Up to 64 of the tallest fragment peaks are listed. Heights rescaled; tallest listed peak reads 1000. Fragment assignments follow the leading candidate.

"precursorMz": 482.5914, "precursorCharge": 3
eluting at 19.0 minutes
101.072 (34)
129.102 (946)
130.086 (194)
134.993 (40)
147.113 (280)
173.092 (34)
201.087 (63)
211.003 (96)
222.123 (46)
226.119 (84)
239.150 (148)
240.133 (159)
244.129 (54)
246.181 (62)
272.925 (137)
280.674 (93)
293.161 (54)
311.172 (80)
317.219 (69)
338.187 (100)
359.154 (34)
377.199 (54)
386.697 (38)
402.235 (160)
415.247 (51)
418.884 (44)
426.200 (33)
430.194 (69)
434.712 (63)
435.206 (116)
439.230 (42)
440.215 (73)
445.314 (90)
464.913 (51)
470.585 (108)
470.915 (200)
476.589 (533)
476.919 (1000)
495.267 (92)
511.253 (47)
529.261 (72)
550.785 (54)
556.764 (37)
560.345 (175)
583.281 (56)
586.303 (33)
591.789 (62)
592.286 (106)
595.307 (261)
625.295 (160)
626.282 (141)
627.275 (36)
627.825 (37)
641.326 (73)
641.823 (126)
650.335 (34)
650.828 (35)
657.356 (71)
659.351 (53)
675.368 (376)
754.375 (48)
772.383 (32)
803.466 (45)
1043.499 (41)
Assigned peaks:
147.113,y1
246.181,y2
317.219,y3
445.314,y4
560.345,y5
280.674,y5^2
675.368,y6
338.187,y6^2
803.466,y7
402.235,y7^2
495.267,y9^2
595.307,y11^2
659.351,y12^2
650.335,b12^2
129.102,y1-H2O
130.086,y1-NH3
657.356,y6-H2O
550.785,y10-H2O^2
586.303,y11-H2O^2
239.150,b2-H2O
240.133,b2-NH3
311.172,b3-NH3
439.230,b4-H2O
440.215,b4-NH3
511.253,b5-NH3
625.295,b6-H2O
626.282,b6-NH3
754.375,b7-NH3
377.199,b7-H2O^2
434.712,b8-H2O^2
435.206,b8-NH3^2
556.764,b10-NH3^2
591.789,b11-H2O^2
592.286,b11-NH3^2
641.326,b12-H2O^2
641.823,b12-NH3^2
101.072,a1
476.589,prec-H2O^3
476.919,prec-NH3^3
173.092,AE-CO internal
201.087,AE internal
244.129,DK internal
359.154,DKN(deam) internal
430.194,ADKN(deam) internal
Call: QKAEADKN(deam)DKAVK
Estimated probability: 99%
Modified residues: deamidation on N8 | Monoisotopic mass: 1444.7522 Da | Explained intensity: 84% | Observed mass: 1444.752 Da

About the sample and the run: The sample is from Homo sapiens. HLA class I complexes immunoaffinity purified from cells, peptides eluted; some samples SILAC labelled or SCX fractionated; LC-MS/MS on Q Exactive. Sample conditions: strain: HCC1937; material: cells; extract: HLA class I bound peptides (immunoprecipitation); method: Q Exactive. The fragmentation method was HCD.